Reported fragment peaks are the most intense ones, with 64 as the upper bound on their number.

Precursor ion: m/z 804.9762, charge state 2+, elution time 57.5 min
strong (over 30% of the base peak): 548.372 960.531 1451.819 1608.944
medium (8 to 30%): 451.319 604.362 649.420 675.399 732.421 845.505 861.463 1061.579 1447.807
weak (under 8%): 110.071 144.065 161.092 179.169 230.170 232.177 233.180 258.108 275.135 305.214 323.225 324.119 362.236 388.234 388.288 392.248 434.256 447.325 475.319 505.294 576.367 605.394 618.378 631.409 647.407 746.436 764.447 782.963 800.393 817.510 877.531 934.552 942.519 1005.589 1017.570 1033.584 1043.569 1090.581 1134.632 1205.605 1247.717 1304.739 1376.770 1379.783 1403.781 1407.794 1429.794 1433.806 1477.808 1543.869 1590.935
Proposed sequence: (tmtpro)-GLEAGLDTPK(tmtpro)
Assignment confidence: secure, 99%
PTMs: a TMTpro tag on the N-terminus and a TMTpro tag on K10
Calculated monoisotopic mass: 1607.9380 Da
Matched intensity: 69%
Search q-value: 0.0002
Species: Rattus norvegicus
Residues the ladder does not order: none
Peak identities:
ion	m/z
prec	1608.944
y2	548.372
b7	960.531
y3	649.420
b8	1061.579
b3	604.362
b4	675.399
b5	732.421
y1	451.319
b6	845.505
y4	764.447
y6	934.552
y7	1005.589
b2	475.319
b1	362.236
tag ion	305.214
y4-H2O	746.436
y8	1134.632
b8-H2O	1043.569
a6	817.510
a2	447.325
a3	576.367
y5	877.531
a8	1033.584
y3-H2O	631.409
a4	647.407
y9	1247.717
int EAG	258.108
b7-H2O	942.519

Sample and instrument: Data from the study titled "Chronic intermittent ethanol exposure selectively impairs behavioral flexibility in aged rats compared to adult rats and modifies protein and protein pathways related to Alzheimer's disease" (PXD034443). Sampled organism(s): Rattus norvegicus. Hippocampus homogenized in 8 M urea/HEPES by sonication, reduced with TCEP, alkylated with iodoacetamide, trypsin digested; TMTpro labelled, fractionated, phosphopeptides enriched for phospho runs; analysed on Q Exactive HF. Recorded for this sample: material: hippocampus; time: aged (70 weeks old at start); tmt mix: ethanol gavage and water gavage rats; fraction: 24. Protease used: trypsin. MS/MS acquired on Q Exactive HF.